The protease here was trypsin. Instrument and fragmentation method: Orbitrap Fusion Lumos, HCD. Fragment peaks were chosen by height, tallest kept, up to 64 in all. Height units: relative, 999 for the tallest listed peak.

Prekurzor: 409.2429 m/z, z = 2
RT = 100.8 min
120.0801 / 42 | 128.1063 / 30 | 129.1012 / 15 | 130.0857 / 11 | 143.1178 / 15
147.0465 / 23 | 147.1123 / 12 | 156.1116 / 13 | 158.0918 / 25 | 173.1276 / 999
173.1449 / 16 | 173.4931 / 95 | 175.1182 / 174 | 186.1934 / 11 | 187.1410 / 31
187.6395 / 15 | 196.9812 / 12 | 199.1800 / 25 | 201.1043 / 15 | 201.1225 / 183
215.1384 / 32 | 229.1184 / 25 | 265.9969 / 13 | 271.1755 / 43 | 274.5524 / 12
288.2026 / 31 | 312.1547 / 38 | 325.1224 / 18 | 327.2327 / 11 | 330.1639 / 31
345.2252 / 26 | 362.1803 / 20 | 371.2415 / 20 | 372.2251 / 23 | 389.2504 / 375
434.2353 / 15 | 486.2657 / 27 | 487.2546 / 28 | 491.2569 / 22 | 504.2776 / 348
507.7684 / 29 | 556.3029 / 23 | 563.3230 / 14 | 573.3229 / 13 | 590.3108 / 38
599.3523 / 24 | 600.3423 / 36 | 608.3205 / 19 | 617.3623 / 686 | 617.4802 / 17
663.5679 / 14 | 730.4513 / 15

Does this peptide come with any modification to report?
Negative.

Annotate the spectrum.
173.13 a(2), 617.36 y(5), 389.25 y(3), 504.28 y(4), 201.12 b(2), 175.12 y(1), 271.18 y(2)-NH3, 312.15 internal LDT-H2O, 215.14 internal TL, 288.20 y(2), 330.16 internal LDT, 487.25 y(4)-NH3, 486.27 y(4)-H2O, 229.12 internal LD, 158.09 y(1)-NH3, 599.35 y(5)-H2O, 372.23 y(3)-NH3, 371.24 y(3)-H2O, 730.45 y(6)

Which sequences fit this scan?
{"SLLDTLR": "high, 99%"}

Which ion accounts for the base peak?
m/z 173.1276 corresponds to a(2), i.e. the first 2 residues (SL), charge 1+, minus CO.

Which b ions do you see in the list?
b2.